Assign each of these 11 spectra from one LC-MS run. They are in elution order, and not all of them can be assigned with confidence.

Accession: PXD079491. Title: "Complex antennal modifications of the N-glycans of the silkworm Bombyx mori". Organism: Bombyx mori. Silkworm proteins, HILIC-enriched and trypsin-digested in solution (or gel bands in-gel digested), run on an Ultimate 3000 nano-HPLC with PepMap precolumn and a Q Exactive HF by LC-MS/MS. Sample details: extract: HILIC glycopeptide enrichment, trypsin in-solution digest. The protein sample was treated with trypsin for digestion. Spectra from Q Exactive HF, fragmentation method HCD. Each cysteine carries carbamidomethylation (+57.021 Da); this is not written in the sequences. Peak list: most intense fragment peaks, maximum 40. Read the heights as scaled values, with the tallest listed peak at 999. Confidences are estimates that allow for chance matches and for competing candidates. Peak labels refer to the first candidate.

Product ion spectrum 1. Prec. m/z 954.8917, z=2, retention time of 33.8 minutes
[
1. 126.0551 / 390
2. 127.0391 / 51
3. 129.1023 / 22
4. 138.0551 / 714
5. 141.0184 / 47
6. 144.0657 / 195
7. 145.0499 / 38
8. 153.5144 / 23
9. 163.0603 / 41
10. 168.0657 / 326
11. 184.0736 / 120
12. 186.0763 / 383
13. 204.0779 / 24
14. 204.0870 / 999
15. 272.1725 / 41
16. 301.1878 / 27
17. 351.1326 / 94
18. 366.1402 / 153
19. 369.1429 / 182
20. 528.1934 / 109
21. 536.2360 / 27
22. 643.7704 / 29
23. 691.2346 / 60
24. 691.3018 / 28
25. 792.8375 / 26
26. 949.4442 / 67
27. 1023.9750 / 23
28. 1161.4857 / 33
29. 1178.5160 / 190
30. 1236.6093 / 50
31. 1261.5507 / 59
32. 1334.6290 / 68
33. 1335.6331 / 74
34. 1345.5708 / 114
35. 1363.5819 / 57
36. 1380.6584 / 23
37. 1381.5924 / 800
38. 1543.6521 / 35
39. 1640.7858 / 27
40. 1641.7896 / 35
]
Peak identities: 138.0551: oxonium HexNAc fragment, 144.0657: oxonium HexNAc fragment, 168.0657: oxonium HexNAc-2H2O, 186.0763: oxonium HexNAc-H2O, 204.0870: oxonium HexNAc, 272.1725: y2+, 366.1402: oxonium HexHexNAc, 528.1934: oxonium Hex2HexNAc, 691.3018: Y1++, 792.8375: Y2++, 949.4442: y8+, 1178.5160: Y0+, 1381.5924: Y1+
ID: N(+730.26)DSTTECVPR
Est. probability: 90%
Next best: none
Formula: C73H121N17O40S
Calculated mass: 1907.7677 Da
From protein: Hemocytin (P98092)

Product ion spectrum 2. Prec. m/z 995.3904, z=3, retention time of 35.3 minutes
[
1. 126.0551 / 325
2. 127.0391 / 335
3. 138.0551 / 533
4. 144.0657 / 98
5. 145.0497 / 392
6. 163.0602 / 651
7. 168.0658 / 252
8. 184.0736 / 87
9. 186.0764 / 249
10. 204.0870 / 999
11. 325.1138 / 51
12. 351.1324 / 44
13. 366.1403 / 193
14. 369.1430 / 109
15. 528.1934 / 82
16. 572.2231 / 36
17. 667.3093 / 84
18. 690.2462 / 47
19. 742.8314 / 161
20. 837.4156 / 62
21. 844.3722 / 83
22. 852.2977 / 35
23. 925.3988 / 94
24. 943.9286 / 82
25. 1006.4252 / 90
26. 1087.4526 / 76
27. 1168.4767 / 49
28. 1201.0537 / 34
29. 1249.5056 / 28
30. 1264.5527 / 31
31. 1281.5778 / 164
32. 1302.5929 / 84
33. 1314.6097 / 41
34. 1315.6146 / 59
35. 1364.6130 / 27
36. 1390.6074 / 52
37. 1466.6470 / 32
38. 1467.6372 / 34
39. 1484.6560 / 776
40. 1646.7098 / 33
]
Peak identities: no ion series assigned
ID: unidentified

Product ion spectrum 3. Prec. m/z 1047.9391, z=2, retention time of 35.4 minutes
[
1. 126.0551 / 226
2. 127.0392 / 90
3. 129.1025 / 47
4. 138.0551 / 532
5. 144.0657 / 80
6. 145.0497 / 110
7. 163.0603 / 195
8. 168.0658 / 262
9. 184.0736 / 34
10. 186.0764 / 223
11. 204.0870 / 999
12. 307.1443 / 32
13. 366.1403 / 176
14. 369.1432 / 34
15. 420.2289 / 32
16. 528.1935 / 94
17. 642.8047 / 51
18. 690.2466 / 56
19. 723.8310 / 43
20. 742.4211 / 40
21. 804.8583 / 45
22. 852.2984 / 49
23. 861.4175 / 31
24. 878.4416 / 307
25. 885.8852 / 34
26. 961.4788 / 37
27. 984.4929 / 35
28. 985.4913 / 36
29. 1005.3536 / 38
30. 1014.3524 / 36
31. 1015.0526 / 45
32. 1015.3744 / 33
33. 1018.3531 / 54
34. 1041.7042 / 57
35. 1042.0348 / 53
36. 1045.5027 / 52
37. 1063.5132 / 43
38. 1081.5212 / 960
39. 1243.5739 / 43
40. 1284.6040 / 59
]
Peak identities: 129.1025: y1-H2O+, 138.0551: oxonium HexNAc fragment, 144.0657: oxonium HexNAc fragment, 168.0658: oxonium HexNAc-2H2O, 184.0736: b2-H2O+, 186.0764: oxonium HexNAc-H2O, 204.0870: oxonium HexNAc, 307.1443: y2+, 366.1403: oxonium HexHexNAc, 420.2289: y3+, 528.1935: oxonium Hex2HexNAc, 642.8047: Y2++, 723.8310: Y3++, 804.8583: Y4++, 878.4416: Y0+, 885.8852: Y5++, 1081.5212: Y1+, 1284.6040: Y2+
ID: N(+1216.42)SSGIICK
Est. probability: 90%
Next best: none
Formula: C81H139N13O48S
Calculated mass: 2093.8556 Da
From protein: Heparan-alpha-glucosaminide N-acetyltransferase (A0A8R2M444)

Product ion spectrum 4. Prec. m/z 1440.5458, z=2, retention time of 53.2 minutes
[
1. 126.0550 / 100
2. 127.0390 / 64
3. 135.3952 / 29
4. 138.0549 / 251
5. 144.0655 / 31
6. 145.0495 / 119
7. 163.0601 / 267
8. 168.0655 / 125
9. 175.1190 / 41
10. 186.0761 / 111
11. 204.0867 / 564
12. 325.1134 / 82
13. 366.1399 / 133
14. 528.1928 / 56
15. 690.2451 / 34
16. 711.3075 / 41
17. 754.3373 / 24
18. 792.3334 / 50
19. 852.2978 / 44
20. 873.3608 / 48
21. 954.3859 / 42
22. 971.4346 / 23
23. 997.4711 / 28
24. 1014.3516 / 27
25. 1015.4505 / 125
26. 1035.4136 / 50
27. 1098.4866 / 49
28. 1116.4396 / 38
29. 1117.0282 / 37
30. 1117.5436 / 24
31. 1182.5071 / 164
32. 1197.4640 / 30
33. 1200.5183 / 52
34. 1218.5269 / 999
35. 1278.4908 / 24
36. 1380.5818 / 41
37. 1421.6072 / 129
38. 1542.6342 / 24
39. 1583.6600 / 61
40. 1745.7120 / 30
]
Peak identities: 138.0549: oxonium HexNAc fragment, 144.0655: oxonium HexNAc fragment, 168.0655: oxonium HexNAc-2H2O, 175.1190: y1+, 186.0761: oxonium HexNAc-H2O, 204.0867: oxonium HexNAc, 366.1399: oxonium HexHexNAc, 528.1928: oxonium Hex2HexNAc, 711.3075: Y2++, 754.3373: y6+, 792.3334: Y3++, 873.3608: Y4++, 954.3859: Y5++, 1015.4505: Y0+, 1218.5269: Y1+, 1421.6072: Y2+, 1583.6600: Y3+, 1745.7120: Y4+
ID: N(+1864.63)FTAEYDR
Est. probability: 90%
Next best: none
Formula: C114H178N14O71
Calculated mass: 2879.0748 Da

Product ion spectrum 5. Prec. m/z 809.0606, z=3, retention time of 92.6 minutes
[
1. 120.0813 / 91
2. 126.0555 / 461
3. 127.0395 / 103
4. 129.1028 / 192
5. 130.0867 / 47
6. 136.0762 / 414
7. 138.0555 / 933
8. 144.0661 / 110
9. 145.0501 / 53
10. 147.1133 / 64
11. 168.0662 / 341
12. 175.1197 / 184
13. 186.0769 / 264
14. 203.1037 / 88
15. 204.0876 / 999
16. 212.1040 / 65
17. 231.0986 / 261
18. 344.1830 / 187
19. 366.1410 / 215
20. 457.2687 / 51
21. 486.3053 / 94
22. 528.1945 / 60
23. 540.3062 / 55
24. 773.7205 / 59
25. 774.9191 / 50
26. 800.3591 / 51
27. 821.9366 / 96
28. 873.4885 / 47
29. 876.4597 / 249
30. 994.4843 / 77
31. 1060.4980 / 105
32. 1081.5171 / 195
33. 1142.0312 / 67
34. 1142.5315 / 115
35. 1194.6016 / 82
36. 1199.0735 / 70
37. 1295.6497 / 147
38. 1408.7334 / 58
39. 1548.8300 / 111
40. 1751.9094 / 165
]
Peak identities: 138.0555: oxonium HexNAc fragment, 144.0661: oxonium HexNAc fragment, 168.0662: oxonium HexNAc-2H2O, 175.1197: y1+, 186.0769: oxonium HexNAc-H2O, 203.1037: a2+, 204.0876: oxonium HexNAc, 231.0986: b2+, 344.1830: b3+, 366.1410: oxonium HexHexNAc, 457.2687: b4+, 528.1945: oxonium Hex2HexNAc, 540.3062: b5-H2O+, 774.9191: Y0++, 876.4597: Y1++, 1548.8300: Y0+, 1751.9094: Y1+
ID: TEIITLSSNTTNVR, glycosylated (about 876 Da of glycan, composition uncertain)
Est. probability: 90%
Next best: none

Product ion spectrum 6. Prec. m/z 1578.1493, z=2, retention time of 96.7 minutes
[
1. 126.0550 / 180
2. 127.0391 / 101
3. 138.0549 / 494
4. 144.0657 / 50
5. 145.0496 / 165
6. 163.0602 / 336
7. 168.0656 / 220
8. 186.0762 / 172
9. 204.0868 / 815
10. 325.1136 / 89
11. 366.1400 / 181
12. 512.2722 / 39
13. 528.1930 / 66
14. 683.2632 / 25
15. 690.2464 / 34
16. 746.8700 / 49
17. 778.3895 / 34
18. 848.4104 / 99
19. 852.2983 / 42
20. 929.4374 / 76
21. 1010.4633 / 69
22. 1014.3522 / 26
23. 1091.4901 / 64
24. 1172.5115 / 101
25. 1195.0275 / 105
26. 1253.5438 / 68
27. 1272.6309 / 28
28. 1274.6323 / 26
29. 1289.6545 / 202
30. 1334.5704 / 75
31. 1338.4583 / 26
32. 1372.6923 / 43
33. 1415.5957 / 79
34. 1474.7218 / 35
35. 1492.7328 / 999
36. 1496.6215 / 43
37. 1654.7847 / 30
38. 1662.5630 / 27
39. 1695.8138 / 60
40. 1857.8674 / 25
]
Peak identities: no ion series assigned
ID: no reliable match

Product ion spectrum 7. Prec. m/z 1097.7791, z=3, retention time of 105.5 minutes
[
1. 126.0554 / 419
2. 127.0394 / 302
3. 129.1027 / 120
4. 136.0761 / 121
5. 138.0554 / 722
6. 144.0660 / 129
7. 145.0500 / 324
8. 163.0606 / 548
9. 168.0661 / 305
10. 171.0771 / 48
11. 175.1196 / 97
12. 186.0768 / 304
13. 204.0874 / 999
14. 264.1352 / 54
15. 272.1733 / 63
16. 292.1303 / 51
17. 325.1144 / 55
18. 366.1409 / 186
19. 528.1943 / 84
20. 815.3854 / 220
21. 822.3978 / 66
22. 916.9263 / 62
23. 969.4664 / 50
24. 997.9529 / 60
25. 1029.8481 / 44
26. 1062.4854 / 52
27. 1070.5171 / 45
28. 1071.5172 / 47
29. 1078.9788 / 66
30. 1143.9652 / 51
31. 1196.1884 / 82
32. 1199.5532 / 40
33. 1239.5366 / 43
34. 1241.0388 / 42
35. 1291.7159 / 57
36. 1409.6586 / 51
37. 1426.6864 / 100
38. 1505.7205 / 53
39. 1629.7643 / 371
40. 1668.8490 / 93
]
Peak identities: 136.0761: immonium Y, 138.0554: oxonium HexNAc fragment, 144.0660: oxonium HexNAc fragment, 168.0661: oxonium HexNAc-2H2O, 175.1196: y1+, 186.0768: oxonium HexNAc-H2O, 204.0874: oxonium HexNAc, 272.1733: y2+, 366.1409: oxonium HexHexNAc, 528.1943: oxonium Hex2HexNAc, 815.3854: Y1++, 822.3978: y7+, 916.9263: Y2++, 969.4664: y8+, 997.9529: Y3++, 1070.5171: y9+, 1071.5172: y9+ M+1, 1078.9788: Y4++, 1199.5532: y10+, 1426.6864: Y0+, 1629.7643: Y1+
ID: LN(+1864.63)ETFGYCGLPR
Est. probability: 90%
Next best: none
Formula: C133H211N19O74S
Calculated mass: 3290.3052 Da

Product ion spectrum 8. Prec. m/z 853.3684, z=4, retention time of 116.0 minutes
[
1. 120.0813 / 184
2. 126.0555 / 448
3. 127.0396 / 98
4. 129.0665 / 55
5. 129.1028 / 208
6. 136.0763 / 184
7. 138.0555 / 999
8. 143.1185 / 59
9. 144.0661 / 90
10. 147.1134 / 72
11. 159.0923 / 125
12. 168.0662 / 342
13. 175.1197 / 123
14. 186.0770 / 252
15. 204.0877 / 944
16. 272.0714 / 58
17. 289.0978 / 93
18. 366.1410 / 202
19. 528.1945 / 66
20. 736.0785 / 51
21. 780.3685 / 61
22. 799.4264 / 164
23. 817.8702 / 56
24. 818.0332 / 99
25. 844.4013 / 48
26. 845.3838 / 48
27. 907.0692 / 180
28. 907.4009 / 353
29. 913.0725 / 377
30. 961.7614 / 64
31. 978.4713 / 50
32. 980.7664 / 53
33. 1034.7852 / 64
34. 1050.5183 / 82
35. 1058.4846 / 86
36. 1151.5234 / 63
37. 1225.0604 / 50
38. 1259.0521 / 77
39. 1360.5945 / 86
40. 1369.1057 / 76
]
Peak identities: 120.0813: immonium F, 136.0763: immonium Y, 138.0555: oxonium HexNAc fragment, 144.0661: oxonium HexNAc fragment, 159.0923: immonium W, 168.0662: oxonium HexNAc-2H2O, 175.1197: y1+, 186.0770: oxonium HexNAc-H2O, 204.0877: oxonium HexNAc, 272.0714: b2-NH3+, 289.0978: b2+, 366.1410: oxonium HexHexNAc, 528.1945: oxonium Hex2HexNAc, 799.4264: y6+, 845.3838: Y0+++, 913.0725: Y1+++, 961.7614: Y1+Fuc+++, 980.7664: Y2+++, 1034.7852: Y3+++, 1050.5183: y8+, 1369.1057: Y1++
ID: QCFWCDSTN(+876.32)ATLHNPYLNHR
Est. probability: 90%
Next best: none
Formula: C143H212N36O57S2
Calculated mass: 3409.4238 Da

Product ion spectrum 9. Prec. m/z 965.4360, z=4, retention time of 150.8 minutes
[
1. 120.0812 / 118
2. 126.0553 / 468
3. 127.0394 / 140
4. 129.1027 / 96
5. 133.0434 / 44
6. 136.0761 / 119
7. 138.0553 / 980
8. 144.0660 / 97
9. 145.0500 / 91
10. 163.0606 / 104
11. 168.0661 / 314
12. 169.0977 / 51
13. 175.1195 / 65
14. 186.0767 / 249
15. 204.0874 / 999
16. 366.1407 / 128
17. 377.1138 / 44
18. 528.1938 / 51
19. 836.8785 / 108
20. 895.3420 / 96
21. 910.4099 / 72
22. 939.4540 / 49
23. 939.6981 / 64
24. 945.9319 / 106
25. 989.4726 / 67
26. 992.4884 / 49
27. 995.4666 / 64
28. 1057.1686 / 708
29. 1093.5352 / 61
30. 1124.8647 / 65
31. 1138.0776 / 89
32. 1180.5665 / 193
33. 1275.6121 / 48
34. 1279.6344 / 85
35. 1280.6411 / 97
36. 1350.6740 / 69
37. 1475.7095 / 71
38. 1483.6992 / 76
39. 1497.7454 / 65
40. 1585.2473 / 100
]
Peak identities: 120.0812: immonium F, 133.0434: a1+, 136.0761: immonium Y, 138.0553: oxonium HexNAc fragment, 144.0660: oxonium HexNAc fragment, 168.0661: oxonium HexNAc-2H2O, 175.1195: y1+, 186.0767: oxonium HexNAc-H2O, 204.0874: oxonium HexNAc, 366.1407: oxonium HexHexNAc, 377.1138: b3+, 528.1938: oxonium Hex2HexNAc, 836.8785: b14++, 895.3420: b7+, 910.4099: b15++, 945.9319: b16++, 989.4726: Y0+++, 995.4666: b17++, 1057.1686: Y1+++, 1124.8647: Y2+++, 1483.6992: Y0++, 1585.2473: Y1++
ID: CDTAYFHPLISTHEFAVSTCLLNN(+892.32)R
Est. probability: 90%
Next best: none
Formula: C164H252N38O65S2
Calculated mass: 3857.7023 Da

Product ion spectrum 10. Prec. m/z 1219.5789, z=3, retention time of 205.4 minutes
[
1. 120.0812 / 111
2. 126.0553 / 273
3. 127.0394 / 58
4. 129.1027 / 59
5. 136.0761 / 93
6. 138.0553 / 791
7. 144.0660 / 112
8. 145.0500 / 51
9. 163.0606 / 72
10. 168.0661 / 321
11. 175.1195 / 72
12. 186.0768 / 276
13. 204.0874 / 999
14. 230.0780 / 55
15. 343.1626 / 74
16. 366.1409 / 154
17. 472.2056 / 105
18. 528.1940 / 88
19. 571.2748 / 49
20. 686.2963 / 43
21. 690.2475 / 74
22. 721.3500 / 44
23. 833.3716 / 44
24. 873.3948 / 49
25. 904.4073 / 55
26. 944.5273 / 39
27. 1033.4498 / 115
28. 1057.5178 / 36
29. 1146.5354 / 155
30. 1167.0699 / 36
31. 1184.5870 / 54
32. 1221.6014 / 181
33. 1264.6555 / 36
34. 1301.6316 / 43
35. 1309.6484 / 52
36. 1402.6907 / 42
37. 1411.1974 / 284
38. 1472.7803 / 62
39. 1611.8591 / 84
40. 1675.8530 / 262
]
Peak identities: no ion series assigned
ID: unknown

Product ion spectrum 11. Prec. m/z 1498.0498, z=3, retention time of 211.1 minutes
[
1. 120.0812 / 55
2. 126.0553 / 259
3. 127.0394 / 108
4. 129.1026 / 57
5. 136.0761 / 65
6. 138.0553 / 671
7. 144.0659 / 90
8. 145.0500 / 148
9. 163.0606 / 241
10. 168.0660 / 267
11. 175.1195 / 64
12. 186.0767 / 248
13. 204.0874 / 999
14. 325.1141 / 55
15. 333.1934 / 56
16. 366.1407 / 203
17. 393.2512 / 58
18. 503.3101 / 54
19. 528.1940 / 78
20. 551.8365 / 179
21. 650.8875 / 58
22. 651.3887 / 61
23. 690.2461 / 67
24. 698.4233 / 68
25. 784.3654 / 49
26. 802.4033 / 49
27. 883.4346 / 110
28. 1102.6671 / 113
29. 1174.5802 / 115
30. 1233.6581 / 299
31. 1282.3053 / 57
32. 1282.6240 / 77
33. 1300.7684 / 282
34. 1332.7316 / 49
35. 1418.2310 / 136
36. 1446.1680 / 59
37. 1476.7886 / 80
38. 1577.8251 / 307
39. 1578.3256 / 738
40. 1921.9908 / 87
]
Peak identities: no ion series assigned
ID: no peptide assigned